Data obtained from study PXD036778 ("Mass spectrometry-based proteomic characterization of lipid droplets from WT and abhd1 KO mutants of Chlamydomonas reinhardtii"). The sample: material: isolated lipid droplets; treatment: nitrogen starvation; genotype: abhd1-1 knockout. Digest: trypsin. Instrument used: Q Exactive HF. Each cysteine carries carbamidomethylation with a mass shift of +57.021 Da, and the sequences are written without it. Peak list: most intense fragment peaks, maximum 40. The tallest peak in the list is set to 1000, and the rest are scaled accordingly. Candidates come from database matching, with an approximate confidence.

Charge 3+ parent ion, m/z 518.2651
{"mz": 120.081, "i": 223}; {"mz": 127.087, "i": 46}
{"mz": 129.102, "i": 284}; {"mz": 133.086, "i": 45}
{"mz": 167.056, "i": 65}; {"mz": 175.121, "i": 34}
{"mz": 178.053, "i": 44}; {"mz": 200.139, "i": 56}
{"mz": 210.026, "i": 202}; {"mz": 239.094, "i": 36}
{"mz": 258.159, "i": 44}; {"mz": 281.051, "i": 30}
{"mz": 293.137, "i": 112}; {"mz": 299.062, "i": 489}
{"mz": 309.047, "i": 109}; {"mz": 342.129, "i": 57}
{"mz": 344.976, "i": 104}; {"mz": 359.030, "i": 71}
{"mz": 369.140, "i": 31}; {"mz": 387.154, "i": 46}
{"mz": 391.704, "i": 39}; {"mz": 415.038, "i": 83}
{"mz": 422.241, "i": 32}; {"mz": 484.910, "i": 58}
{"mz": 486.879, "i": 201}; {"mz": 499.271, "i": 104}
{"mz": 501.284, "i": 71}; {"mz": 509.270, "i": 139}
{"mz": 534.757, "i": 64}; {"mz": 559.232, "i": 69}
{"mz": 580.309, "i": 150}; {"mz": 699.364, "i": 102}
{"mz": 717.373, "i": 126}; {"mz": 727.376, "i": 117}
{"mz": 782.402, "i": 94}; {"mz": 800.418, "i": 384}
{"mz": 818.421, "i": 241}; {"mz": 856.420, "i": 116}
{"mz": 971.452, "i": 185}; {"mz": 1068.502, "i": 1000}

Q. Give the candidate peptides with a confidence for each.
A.
- VWAKPDEFASFQK (prob. 0.99)

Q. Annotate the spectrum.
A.
ion	m/z
imm F	120.081
y1-H2O	129.102
a2	258.159
int(PDE)	342.129
y3	422.241
y4	509.270
y9 2+	534.757
y5	580.309
y6	727.376
y7	856.420
y8	971.452
y9	1068.502

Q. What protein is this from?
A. Reticulon-like protein (CHLRE_16g689087v5, A8JAH1), residues 302 to 314.

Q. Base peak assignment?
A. That's y9 at m/z 1068.502, in other words the last 9 residues (PDEFASFQK), charge 1+.

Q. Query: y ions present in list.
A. y3, y4, y5, y6, y7, y8 and y9.

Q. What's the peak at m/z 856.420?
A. m/z 856.420 represents y7, namely the last 7 residues (EFASFQK), charge 1+.